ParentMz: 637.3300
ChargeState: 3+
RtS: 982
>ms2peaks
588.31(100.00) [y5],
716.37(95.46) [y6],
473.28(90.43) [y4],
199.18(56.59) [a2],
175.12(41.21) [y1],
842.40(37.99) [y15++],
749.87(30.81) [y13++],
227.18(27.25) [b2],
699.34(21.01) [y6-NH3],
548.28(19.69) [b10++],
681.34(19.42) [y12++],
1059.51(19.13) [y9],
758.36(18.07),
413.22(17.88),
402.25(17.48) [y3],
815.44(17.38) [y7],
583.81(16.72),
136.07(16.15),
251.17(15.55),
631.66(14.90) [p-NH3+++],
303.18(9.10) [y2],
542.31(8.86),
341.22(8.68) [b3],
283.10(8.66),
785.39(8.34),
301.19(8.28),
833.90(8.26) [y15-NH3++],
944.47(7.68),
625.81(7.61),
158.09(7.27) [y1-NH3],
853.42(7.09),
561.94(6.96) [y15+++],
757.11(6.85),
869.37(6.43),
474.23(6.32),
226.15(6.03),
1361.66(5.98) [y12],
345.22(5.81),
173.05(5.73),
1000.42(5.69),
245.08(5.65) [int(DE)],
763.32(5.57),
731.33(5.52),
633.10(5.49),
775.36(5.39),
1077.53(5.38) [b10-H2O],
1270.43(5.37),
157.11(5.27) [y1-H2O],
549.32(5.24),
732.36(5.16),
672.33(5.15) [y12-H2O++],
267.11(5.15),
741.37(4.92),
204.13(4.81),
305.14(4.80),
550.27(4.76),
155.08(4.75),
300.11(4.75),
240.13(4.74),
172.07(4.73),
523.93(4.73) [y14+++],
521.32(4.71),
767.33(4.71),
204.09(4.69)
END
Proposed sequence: LLNAHSSKDEVQN(+0.98)AVQR
Certainty: near certain, 99%
Mods: deamidation on N13; Elemental formula: C79H132N26O29; Mass error: +1.5 ppm; Matched intensity: 71%; Bonds covered: 12 of 16; Protein match: Collagen alpha-3(VI) chain (COL6A3, P12111); Position in protein: 1285-1301; Precursor neutral mass: 1908.968 Da

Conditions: The origin of the sample is Homo sapiens. Frag. method: HCD.